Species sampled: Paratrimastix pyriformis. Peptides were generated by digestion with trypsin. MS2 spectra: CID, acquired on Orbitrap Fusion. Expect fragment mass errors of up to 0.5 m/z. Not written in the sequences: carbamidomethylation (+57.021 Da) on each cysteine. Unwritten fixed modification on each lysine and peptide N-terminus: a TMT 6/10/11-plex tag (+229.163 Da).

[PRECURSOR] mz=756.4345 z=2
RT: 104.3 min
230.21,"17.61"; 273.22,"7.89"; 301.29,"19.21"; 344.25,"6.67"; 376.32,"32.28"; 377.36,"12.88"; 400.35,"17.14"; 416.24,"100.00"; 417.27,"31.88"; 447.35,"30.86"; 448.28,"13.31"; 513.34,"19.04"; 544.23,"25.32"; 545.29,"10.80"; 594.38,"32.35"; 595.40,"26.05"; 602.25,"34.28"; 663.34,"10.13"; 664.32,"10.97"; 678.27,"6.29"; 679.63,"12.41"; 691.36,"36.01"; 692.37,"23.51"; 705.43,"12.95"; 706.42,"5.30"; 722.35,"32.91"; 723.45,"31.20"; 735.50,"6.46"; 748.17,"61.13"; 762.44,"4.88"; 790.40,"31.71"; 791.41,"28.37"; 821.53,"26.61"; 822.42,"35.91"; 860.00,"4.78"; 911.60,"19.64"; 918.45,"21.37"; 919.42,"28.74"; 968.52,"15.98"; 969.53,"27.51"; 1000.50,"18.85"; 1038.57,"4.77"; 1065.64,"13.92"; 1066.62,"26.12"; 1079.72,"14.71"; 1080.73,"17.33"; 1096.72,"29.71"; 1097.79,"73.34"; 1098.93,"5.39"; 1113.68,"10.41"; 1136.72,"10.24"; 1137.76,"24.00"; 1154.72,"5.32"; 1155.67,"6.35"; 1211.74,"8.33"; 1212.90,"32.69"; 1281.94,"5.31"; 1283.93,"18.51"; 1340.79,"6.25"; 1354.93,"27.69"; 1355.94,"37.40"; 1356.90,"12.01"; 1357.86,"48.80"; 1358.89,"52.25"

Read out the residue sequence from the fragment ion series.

The precursor has m/z 756.4345 and charge 2+, which gives a neutral mass of 1510.854 Da.

Stepping through the y ions from the C-terminus, beginning from water plus a proton (19.018):
y1 376.32: +357.30 = K(+229.16)
y2 447.35: +71.03 = A
y3 594.38: +147.03 = F
y4 722.35: +127.97 = Q
y5 821.53: +99.18 = V
y6 968.52: +146.99 = F
y7 1096.72: +128.20 = Q
y8 1211.74: +115.02 = D
The gap from the last y ion to the whole peptide (MH+) is 300.12, which corresponds to A with the terminal +229.16

b-ion series, N-terminus onward, starting at 1.007 (a proton):
b1 301.29: +300.28 = A with the terminal +229.16
b2 416.24: +114.95 = D
b3 544.23: +127.99 = Q
b4 691.36: +147.13 = F
b5 790.40: +99.04 = V
b6 918.45: +128.05 = Q
b7 1065.64: +147.19 = F
b8 1136.72: +71.08 = A
The gap from the last b ion to the whole peptide (MH+, less water) is 357.13, which corresponds to K(+229.16)

So the match is ADQFVQFAK, and its mass works out to 1510.855 Da.

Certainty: very strong
Peak assignments: 273.22 (a1); 301.29 (b1); 376.32 (y1); 416.24 (b2); 417.27 (b2 13C); 447.35 (y2); 544.23 (b3); 545.29 (b3 13C); 594.38 (y3); 663.34 (a4); 691.36 (b4); 705.43 (y4-NH3); 706.42 (y4-NH3 13C); 722.35 (y4); 762.44 (a5); 790.40 (b5); 821.53 (y5); 918.45 (b6); 968.52 (y6); 1065.64 (b7); 1096.72 (y7); 1136.72 (b8); 1211.74 (y8)